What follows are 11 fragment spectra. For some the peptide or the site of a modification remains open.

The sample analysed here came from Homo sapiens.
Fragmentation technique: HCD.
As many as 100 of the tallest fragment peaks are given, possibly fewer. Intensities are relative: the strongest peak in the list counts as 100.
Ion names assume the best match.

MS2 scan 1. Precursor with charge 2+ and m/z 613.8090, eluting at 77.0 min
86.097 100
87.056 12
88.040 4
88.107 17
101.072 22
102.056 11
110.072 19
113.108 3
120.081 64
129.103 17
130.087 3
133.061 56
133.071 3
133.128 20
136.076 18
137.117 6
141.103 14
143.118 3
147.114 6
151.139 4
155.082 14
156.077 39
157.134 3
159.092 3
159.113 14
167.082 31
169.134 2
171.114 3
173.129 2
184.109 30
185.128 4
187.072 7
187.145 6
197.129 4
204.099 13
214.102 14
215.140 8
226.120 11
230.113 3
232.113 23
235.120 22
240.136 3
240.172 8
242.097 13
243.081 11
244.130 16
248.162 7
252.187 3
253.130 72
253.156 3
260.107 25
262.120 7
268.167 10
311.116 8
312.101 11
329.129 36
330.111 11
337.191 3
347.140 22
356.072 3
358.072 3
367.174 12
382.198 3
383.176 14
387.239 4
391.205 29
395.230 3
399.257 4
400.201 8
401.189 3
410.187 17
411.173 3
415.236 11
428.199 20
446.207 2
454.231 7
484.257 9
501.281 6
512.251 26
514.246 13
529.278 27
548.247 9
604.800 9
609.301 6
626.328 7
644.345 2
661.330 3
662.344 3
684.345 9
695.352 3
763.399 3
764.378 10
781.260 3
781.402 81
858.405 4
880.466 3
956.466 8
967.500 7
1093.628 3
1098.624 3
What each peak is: y_1+ +H 156.077, y_2+ +P 253.130, y_3+ +N 367.174, y_4+ +F 514.246, y_6+ +GI 684.345, y_7+ +P 781.402, y_7++ 391.205, y_8+ +V 880.466, y_9+ +S 967.500, y_9++ 484.257, b_2+ +QM 260.107, b_3+ +S 347.140, b_4+ +V 446.207, y_2-H2O+ 235.120, y_7-NH3+ 764.378, b_2-H2O+ 242.097, b_2-NH3+ 243.081, b_3-H2O+ 329.129, b_3-NH3+ 330.111, b_4-H2O+ 428.199, b_7-H2O+ 695.352, b_9-H2O+ 956.466, a_1+ 101.072, a_2+ 232.113, parent-H2O++ 604.800, internal GI-CO 143.118, internal PG 155.082, internal VP-CO 169.134, internal GI 171.114, internal VP 197.129, internal FN 262.120, internal PGI 268.167, internal PGIF 415.236, internal PGIFN 529.278, internal PGIFNP 626.328, imm L/I 86.097, imm N 87.056, imm H 110.072, imm F 120.081
Rank 1: QMSVPGIFNPH
Estimated confidence: firm, 99%
Modifications: none | Molecular formula: C55H83N15O15S | Matched intensity: 60%

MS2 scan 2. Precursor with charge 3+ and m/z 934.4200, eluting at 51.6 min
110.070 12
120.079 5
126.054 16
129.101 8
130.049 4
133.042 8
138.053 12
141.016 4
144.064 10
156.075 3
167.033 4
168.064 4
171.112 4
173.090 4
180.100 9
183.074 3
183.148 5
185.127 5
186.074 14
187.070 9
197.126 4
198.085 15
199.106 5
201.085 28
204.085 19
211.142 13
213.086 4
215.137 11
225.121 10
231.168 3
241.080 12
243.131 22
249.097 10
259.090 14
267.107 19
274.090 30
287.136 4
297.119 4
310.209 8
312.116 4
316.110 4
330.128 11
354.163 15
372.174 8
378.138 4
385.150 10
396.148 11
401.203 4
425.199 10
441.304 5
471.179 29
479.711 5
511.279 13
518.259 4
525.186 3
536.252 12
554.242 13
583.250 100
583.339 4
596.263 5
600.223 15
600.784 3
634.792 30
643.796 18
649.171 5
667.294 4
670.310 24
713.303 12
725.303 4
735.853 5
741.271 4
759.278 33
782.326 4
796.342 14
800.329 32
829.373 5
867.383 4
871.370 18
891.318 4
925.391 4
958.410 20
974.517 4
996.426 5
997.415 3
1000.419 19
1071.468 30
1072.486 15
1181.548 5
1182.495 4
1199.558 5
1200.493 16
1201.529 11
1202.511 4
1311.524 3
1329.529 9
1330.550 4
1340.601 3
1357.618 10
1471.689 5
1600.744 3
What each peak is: y_4+ 471.179, y_5+ +E 600.223, y_6+ +L 713.303, y_7+ +S 800.329, y_8+ +A 871.370, y_9+ +E 1000.419, y_11+ +EA 1200.493, y_12+ +E 1329.529, b_2+ +Q(+0.98)L 243.131, b_3+ +E 372.174, y_2-H2O+ 187.070, y_3-H2O+ 316.110, y_7-H2O+ 782.326, y_11-H2O+ 1182.495, y_12-H2O+ 1311.524, b_2-H2O+ 225.121, b_3-H2O+ 354.163, b_4-H2O+ 425.199, b_5-H2O+ 554.242, a_2+ 215.137, internal EAE-H2O 312.116, internal EAE 330.128, internal EHE-H2O 378.138, internal EHE 396.148, internal SALE 401.203, internal EHEE 525.186, imm H 110.070
Rank 1: Q(+0.98)LEAEKMELQSALEEAEASLEHEEG
Estimated confidence: good, 90%
Modifications: deamidation on Q1 | Molecular formula: C116H185N29O49S | Matched intensity: 29%

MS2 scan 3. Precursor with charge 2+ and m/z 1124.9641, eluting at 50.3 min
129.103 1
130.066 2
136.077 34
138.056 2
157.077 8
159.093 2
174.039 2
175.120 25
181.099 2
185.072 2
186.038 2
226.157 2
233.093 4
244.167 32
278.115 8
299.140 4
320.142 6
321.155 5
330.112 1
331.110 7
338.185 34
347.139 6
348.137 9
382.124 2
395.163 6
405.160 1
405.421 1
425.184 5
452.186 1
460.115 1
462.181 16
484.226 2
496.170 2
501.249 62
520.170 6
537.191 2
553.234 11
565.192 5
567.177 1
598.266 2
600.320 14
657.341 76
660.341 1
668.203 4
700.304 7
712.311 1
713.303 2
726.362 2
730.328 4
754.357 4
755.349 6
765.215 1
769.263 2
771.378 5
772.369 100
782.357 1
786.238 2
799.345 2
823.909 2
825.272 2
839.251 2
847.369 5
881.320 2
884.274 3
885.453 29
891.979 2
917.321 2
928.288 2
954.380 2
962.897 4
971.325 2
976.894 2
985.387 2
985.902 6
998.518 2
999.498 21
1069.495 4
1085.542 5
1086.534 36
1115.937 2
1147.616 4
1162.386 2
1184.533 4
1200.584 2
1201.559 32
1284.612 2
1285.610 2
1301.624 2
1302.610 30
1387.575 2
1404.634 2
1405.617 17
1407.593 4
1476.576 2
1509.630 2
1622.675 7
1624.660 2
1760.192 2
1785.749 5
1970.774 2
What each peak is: y_1+ +R 175.120, y_2+ +Y 338.185, y_3+ +Y 501.249, y_4+ +V 600.320, y_5+ +G 657.341, y_6+ +N(+0.98) 772.369, y_7+ +L 885.453, y_8+ +N 999.498, y_9+ +S 1086.534, y_10+ +D 1201.559, y_11+ +T 1302.610, y_13+ +C(+57.02)C(+57.02) 1622.675, y_2-NH3+ 321.155, y_3-NH3+ 484.226, y_6-NH3+ 755.349, y_9-NH3+ 1069.495, y_10-NH3+ 1184.533, internal YN 278.115, imm Y 136.077, imm W 159.093
Rank 1: YWYNC(+57.02)C(+57.02)TDSNLN(+0.98)GVYYR
Estimated confidence: firm, 99%
Modifications: carbamidomethylation on C5, carbamidomethylation on C6 and deamidation on N12 | Molecular formula: C99H133N25O32S2 | Matched intensity: 64%

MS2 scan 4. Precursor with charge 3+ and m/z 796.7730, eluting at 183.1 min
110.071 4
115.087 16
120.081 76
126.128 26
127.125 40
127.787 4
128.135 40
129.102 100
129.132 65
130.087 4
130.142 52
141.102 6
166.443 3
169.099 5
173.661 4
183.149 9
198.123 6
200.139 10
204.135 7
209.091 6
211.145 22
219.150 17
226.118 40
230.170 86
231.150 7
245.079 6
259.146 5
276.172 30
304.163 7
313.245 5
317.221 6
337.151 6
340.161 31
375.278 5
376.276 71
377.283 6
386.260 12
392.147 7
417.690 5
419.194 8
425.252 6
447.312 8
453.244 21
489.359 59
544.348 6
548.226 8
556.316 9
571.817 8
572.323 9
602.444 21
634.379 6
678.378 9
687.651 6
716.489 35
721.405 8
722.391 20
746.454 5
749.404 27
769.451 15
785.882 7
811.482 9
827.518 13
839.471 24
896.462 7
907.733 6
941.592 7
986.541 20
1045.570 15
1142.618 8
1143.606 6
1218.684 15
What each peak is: y_10+ 1143.606, y_10++ 572.323, imm H 110.071, imm F 120.081
Rank 1: LKLVDQC(+57.02)FLQHTRFINVGVT
Estimated confidence: tentative, 60%
Next best: ILC(+57.02)RYQETGSIRPGAIGGSKPK (speculative, 5%); none of these (speculative, 35%)

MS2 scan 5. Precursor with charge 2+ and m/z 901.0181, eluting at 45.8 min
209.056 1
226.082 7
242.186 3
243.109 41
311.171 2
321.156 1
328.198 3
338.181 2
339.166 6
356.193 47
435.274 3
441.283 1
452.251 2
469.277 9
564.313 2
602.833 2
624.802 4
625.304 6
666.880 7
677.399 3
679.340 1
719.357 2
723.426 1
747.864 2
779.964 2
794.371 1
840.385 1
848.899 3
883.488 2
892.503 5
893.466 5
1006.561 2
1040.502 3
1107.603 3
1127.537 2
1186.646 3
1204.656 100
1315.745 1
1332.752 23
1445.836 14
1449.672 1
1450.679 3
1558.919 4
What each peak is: y_3+ +LFR 435.274, y_4+ +E 564.313, y_5+ +I 677.399, y_7+ +SE 893.466, y_8+ +L 1006.561, y_9+ +T 1107.603, y_10+ +P 1204.656, y_10++ 602.833, y_11+ +K 1332.752, y_11++ 666.880, y_12+ +L 1445.836, y_12++ 723.426, y_13+ +L 1558.919, y_13++ 779.964, b_2+ +NQ 243.109, b_3+ +L 356.193, b_4+ +L 469.277, y_10-H2O+ 1186.646, b_2-NH3+ 226.082, b_3-H2O+ 338.181, b_3-NH3+ 339.166, b_4-NH3+ 452.251, a_3+ 328.198, a_4+ 441.283, parent-NH3++ 892.503, internal LK 242.186
Rank 1: NQLLKPTLSEIELFR
Estimated confidence: firm, 99%
Modifications: none | Molecular formula: C82H137N21O24 | Matched intensity: 89%

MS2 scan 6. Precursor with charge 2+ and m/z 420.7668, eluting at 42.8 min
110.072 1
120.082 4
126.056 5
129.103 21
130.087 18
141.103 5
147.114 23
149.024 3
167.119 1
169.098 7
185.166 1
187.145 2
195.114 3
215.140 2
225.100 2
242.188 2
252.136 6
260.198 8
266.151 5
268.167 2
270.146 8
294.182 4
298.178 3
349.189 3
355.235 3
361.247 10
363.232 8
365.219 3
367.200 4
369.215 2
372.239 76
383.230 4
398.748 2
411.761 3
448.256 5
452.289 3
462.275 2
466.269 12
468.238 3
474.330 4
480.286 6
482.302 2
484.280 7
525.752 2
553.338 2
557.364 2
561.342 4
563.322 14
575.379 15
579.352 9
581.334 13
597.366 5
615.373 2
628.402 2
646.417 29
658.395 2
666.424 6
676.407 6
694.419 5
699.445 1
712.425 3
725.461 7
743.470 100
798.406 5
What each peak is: y_1+ +K 147.114, y_2+ +L 260.198, y_3+ +T 361.247, y_4+ +L 474.330, y_5+ +T 575.379, y_6+ +A 646.417, y_7+ +P 743.470, y_7++ 372.239, b_2+ +PP 195.114, b_3+ +A 266.151, b_4+ +T 367.200, b_5+ +L 480.286, b_6+ +T 581.334, b_7+ +L 694.419, y_1-H2O+ 129.103, y_1-NH3+ 130.087, y_2-H2O+ 242.188, y_5-H2O+ 557.364, y_6-H2O+ 628.402, y_7-H2O+ 725.461, y_7-H2O++ 363.232, b_4-H2O+ 349.189, b_5-H2O+ 462.275, b_6-H2O+ 563.322, b_7-H2O+ 676.407, a_2+ 167.119, a_5+ 452.289, a_6+ 553.338, a_7+ 666.424, parent-H2O++ 411.761, internal PA-CO 141.103, internal PA 169.098, internal TL-CO 187.145, internal TL 215.140, internal PAT-H2O 252.136, internal PAT 270.146, internal PATL 383.230, internal PATLT 484.280, internal PATLTL 597.366
Rank 1: PPATLTLK
Estimated confidence: firm, 99%
Modifications: none | Molecular formula: C39H69N9O11 | Matched intensity: 84%

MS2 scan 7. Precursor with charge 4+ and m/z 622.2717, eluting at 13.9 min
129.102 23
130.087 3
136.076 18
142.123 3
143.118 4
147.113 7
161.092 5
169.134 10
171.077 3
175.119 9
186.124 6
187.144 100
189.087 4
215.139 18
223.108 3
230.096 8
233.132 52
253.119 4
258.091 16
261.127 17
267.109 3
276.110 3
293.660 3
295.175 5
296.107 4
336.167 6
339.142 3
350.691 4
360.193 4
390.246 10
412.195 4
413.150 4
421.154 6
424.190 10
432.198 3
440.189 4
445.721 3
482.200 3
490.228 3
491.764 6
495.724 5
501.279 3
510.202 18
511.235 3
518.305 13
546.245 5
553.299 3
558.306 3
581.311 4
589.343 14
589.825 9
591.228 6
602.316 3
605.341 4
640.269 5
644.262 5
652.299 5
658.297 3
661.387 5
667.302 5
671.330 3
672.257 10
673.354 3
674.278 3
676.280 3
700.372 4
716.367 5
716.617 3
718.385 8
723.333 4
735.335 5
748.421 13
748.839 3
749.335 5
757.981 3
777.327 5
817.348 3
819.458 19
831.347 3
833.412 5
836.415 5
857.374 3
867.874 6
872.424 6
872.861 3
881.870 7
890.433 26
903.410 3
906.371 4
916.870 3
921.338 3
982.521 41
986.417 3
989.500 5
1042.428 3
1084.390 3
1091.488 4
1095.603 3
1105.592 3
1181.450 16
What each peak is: y_2+ +YA 253.119, y_3+ +C(+57.02) 413.150, y_4+ +P 510.202, y_7+ +C(+57.02)NH 921.338, y_8+ +Y 1084.390, y_9+ +P 1181.450, y_9++ 591.228, y_15++ 916.870, y_17+++ +GH 676.280, y_18++ +G 1042.428, y_20+++ +TS 757.981, b_2+ +TL 215.139, a_2+ 187.144, internal SGGH 339.142, internal PYC(+57.02) 421.154, internal PYC(+57.02)NH 672.257, imm Y 136.076
Rank 1: TLTSGGHAEHEGKPYC(+57.02)NHPC(+57.02)YA
Estimated confidence: good, 90%
Modifications: carbamidomethylation on C16 and carbamidomethylation on C20 | Molecular formula: C105H152N32O35S2 | Matched intensity: 28%

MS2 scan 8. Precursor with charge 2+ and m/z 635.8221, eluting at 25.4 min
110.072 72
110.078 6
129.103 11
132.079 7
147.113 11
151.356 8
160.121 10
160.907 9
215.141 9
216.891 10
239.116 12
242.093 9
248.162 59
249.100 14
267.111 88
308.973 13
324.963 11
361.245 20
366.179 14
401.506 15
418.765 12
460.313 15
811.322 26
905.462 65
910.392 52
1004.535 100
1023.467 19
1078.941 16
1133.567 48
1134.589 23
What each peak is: y_1+ +K 147.113, y_2+ +T 248.162, y_3+ +L 361.245, y_4+ +V 460.313, y_8+ 905.462, y_9+ +V 1004.535, y_10+ +E 1133.567, b_2+ +HE 267.111, b_3+ +V 366.179, b_7+ 811.322, b_8+ +V 910.392, b_9+ +L 1023.467, y_1-H2O+ 129.103, b_2-H2O+ 249.100, a_2+ 239.116, internal LT 215.141, imm H 110.072
Rank 1: HEVSNEDVLTK
Estimated confidence: firm, 99%
Modifications: none | Molecular formula: C53H87N15O21 | Matched intensity: 81%

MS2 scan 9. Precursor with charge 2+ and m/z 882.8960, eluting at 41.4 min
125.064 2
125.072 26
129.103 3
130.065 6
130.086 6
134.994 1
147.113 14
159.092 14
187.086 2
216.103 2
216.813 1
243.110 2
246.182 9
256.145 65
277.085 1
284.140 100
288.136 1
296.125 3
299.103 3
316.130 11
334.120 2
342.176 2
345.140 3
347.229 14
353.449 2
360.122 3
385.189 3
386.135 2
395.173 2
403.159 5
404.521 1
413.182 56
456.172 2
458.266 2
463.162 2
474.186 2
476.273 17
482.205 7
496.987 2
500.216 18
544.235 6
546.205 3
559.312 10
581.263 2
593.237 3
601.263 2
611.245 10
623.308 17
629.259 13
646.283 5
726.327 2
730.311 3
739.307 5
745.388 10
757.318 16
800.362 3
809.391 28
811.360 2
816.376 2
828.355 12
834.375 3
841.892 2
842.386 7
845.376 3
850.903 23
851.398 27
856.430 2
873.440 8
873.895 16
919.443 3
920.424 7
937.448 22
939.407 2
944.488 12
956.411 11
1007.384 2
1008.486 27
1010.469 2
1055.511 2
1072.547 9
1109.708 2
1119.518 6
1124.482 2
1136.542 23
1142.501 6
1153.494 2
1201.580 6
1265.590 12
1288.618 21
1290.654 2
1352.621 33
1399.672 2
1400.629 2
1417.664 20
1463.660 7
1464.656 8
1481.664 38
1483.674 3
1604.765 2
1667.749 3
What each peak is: y_1+ +K 147.113, y_2+ +V 246.182, y_3+ +T 347.229, y_4+ +E 476.273, y_5+ +M(+15.99) 623.308, y_6+ +W 809.391, y_7+ +Q 937.448, y_8+ +A 1008.486, y_9+ +Q 1136.542, y_10+ +E 1265.590, y_11+ +S 1352.621, y_12+ +E 1481.664, y_13+ +W 1667.749, y_13++ 834.375, b_2+ +PW 284.140, b_3+ +E 413.182, b_4+ +S 500.216, b_5+ +E 629.259, b_6+ +Q 757.318, b_7+ +A 828.355, b_8+ +Q 956.411, b_9+ +W 1142.501, y_1-H2O+ 129.103, y_1-NH3+ 130.086, y_4-H2O+ 458.266, y_5-CH4SO+ 559.312, y_6-CH4SO+ 745.388, y_7-H2O+ 919.443, y_7-NH3+ 920.424, y_8-CH4SO+ 944.488, y_9-CH4SO+ 1072.547, y_9-NH3+ 1119.518, y_11-CH4SO+ 1288.618, y_12-CH4SO+ 1417.664, y_12-H2O+ 1463.660, b_3-H2O+ 395.173, b_4-H2O+ 482.205, b_5-H2O+ 611.245, b_6-H2O+ 739.307, b_9-H2O+ 1124.482, a_2+ 256.145, a_3+ 385.189, a_5+ 601.263, a_7+ 800.362, parent-CH4SO++ 850.903, parent-H2O++ 873.895, internal M(+15.99)E 277.085, internal WE-CO 288.136, internal WE 316.130, internal SEQ 345.140, internal ESEQ 474.186, imm W 159.092, parent-CH4SO++ iso1 851.398, y_12-H2O+ iso1 1464.656
Rank 1: PWESEQAQWM(+15.99)ETVK
Estimated confidence: good, 90%
Modifications: oxidation on M10 | Molecular formula: C78H113N19O26S | Matched intensity: 84%

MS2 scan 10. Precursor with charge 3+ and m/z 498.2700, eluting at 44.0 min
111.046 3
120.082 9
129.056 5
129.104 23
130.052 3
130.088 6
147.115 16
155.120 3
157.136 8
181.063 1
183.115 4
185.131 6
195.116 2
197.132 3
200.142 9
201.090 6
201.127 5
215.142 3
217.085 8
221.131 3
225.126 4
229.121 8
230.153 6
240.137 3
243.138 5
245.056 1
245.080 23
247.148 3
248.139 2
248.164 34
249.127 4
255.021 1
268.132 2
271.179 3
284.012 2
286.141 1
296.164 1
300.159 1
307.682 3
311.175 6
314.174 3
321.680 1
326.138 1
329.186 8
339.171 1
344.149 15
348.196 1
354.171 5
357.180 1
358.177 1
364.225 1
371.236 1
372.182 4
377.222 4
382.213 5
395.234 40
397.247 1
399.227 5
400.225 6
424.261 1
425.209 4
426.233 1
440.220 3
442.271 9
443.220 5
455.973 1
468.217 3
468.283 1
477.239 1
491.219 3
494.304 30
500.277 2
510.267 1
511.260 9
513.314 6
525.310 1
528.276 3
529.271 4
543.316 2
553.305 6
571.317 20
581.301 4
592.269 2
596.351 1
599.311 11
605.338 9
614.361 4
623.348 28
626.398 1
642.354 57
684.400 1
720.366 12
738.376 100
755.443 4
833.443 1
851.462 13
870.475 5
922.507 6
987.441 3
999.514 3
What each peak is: y_1+ +K 147.115, y_2+ +T 248.164, y_3+ +F 395.234, y_4+ +V 494.304, y_5+ +E 623.348, y_6+ +D 738.376, y_7+ +L 851.462, y_7++ 426.233, y_8+ +A 922.507, b_2+ +AK 200.142, b_3+ +E 329.186, b_4+ +L 442.271, b_5+ +E 571.317, b_6+ +A 642.354, b_6++ 321.680, b_7+ +L 755.443, b_8+ +D 870.475, b_9+ +E 999.514, y_1-H2O+ 129.104, y_1-NH3+ 130.088, y_2-H2O+ 230.153, y_3-H2O+ 377.222, y_5-H2O+ 605.338, y_6-H2O+ 720.366, y_7-H2O+ 833.443, b_2-NH3+ 183.115, b_3-H2O+ 311.175, b_4-H2O+ 424.261, b_5-H2O+ 553.305, a_6+ 614.361, internal AL-CO 157.136, internal AL 185.131, internal EA 201.090, internal LD-CO 201.127, internal EL-CO 215.142, internal DE-CO 217.085, internal FT-CO 221.131, internal EL-H2O 225.126, internal LD 229.121, internal EL 243.138, internal DE 245.080, internal VF 247.148, internal FT 249.127, internal LEA-H2O 296.164, internal ALD 300.159, internal LEA 314.174, internal DEV-H2O 326.138, internal DEV 344.149, internal VFT 348.196, internal ELE-H2O 354.171, internal KEL 371.236, internal ELE 372.182, internal ELEA 443.220, internal EVFT 477.239, internal DEVF 491.219, internal KELE 500.277, imm F 120.082
Rank 1: AKELEALDEVFTK
Estimated confidence: firm, 99%
Modifications: none | Molecular formula: C67H109N15O23 | Matched intensity: 83%

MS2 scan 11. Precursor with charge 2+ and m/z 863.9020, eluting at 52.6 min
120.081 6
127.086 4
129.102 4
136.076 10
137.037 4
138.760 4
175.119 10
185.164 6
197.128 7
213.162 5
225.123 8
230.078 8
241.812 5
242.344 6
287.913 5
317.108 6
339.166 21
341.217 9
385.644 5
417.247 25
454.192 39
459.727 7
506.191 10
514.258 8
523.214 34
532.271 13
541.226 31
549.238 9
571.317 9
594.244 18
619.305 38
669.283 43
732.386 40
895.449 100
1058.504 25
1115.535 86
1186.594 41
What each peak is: y_1+ +R 175.119, y_3+ +LE 417.247, y_4+ +D 532.271, y_5+ +S 619.305, y_6+ +L 732.386, y_7+ +Y 895.449, y_8+ +Y 1058.504, y_9+ +G 1115.535, b_2+ +(-17.03)-QL 225.123, b_3+ +N 339.166, b_4+ +D 454.192, b_5+ +S 541.226, b_7+ +AG 669.283, y_4-H2O+ 514.258, b_5-H2O+ 523.214, b_6-H2O+ 594.244, a_2+ 197.128, internal ND 230.078, internal NDS 317.108, imm Y 136.076
Rank 1: (-17.03)-QLNDSAGYYLSDLER
Estimated confidence: firm, 99%
Modifications: cyclisation to pyroglutamate on the N-terminus | Molecular formula: C75H111N19O28 | Matched intensity: 80%